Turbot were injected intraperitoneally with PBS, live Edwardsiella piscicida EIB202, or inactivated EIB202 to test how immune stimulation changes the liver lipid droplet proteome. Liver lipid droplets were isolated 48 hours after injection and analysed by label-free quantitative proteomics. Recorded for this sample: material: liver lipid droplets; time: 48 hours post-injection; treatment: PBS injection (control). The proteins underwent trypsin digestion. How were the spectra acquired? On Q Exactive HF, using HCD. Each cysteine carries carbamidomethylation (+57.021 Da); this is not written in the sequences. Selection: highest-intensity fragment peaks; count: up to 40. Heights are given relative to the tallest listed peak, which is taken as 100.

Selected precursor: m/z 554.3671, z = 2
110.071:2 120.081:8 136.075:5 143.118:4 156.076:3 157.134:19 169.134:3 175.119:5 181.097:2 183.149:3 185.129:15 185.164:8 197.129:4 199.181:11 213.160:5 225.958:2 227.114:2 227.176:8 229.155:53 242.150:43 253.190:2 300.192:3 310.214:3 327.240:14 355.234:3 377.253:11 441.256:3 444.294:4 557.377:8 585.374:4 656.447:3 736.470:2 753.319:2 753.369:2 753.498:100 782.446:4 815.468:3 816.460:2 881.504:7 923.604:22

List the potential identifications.
#1 ALGLPVLGVLR (confidence 0.99)

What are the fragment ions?
175.119 is y1, 444.294 is y4, 557.377 is y5, 656.447 is y6, 753.498 is y7, 377.253 is y7²⁺, 923.604 is y9, 185.129 is b2, 242.150 is b3, 355.234 is b4, 736.470 is y7-NH3, 157.134 is a2, 327.240 is a4, 169.134 is PV-CO internal, 185.164 is VL-CO internal, 197.129 is PV internal, 213.160 is VL internal, 310.214 is LPV internal

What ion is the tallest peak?
Peak at m/z 753.498, assigned y7: the last 7 residues (PVLGVLR), charge 1+.

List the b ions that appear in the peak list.
b2, b3 and b4.

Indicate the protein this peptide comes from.
Acetyl-Coenzyme A acyltransferase 1 (acaa1, A0A8D3BHG7), residues 315 to 325.